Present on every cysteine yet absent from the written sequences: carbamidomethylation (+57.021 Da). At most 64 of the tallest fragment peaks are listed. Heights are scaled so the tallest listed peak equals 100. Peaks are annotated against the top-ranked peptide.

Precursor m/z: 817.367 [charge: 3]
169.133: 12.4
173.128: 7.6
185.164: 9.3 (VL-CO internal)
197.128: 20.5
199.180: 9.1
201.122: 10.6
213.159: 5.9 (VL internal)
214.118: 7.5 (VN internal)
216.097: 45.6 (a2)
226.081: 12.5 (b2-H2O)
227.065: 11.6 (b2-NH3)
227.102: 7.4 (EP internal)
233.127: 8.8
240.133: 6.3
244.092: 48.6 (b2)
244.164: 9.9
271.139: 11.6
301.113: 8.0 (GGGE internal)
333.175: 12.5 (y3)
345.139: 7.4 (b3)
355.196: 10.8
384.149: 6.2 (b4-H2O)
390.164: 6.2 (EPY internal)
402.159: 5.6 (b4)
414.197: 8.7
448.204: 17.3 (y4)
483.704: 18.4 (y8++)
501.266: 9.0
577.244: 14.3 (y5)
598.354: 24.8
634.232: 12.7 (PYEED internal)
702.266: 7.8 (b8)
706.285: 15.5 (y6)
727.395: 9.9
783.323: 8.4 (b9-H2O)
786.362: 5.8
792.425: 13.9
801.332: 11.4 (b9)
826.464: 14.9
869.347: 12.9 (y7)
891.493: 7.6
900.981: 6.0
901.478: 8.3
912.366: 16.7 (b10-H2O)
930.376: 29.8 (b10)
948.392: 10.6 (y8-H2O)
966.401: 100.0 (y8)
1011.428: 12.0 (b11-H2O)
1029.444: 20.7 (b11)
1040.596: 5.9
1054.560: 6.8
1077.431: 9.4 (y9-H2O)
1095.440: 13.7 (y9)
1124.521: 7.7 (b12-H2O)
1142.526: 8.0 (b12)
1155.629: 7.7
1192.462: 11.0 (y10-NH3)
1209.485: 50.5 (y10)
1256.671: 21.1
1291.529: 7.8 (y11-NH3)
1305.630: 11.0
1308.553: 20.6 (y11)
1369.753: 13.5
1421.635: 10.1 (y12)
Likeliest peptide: DQTGGGEGVEVLVNEPYEEDGEK - high, 99%
Molecular formula: C102H156N26O44 | Calculated mass: 2449.0769 Da | Explained intensity: 69% | Bond coverage: 16 of 22 | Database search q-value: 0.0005 | Protein: Phosphatidylinositol transfer protein alpha isoform (PITPNA, A0A671Y4W1) | Organism: Sparus aurata | Observed mass: 2449.079 Da

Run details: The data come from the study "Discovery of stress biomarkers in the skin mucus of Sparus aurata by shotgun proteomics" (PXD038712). The sample comes from Sparus aurata. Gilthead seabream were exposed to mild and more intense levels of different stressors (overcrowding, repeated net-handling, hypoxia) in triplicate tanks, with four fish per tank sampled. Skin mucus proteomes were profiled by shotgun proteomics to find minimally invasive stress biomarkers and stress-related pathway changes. The sample: material: skin mucus; treatment: hypoxia. The proteins had been digested by trypsin. Run on Q Exactive.